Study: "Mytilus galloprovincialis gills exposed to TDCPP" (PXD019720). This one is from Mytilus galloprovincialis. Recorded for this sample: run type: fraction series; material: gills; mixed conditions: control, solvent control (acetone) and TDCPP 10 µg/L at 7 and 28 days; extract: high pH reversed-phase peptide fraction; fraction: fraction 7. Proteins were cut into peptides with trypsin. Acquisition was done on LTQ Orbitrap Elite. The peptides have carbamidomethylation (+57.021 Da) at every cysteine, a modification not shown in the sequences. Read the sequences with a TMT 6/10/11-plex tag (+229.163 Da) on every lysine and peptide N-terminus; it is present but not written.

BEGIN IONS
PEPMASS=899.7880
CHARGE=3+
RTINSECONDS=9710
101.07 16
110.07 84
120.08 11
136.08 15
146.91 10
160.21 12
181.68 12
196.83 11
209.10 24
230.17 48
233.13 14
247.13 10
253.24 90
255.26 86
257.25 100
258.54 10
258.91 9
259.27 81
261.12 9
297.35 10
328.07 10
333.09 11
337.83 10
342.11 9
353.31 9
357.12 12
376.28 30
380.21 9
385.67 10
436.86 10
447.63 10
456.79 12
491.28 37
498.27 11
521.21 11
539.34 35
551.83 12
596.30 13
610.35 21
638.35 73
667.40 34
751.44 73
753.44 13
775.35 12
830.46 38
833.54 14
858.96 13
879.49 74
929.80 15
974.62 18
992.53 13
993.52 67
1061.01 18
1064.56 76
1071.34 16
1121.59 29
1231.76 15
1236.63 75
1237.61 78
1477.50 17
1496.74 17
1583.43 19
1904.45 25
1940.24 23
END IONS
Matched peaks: 101.07 imm Q; 110.07 imm H; 120.08 imm F; 136.08 imm Y; 209.10 int(HA); 230.17 cleaved tag; 233.13 int(PY-CO); 261.12 int(PY); 376.28 y1; 491.28 b2; 539.34 y2; 610.35 a3; 638.35 b3; 667.40 y3; 751.44 b4; 830.46 y4; 879.49 b5; 993.52 y5; 1064.56 y6; 1121.59 b7; 1236.63 b8; 1496.74 b10
Peptide call: FNFLQQNDPYHAYYQYK [0.99]
PTMs: only the fixed ones; Calculated mass: 2696.3429 Da; Matched intensity: 50%; Bond coverage: 13 of 16; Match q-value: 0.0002; Organism: Mytilus galloprovincialis; Observed mass: 2696.342 Da; Stretches of unproven order: F1-N2, Q6-N7, P9-Y10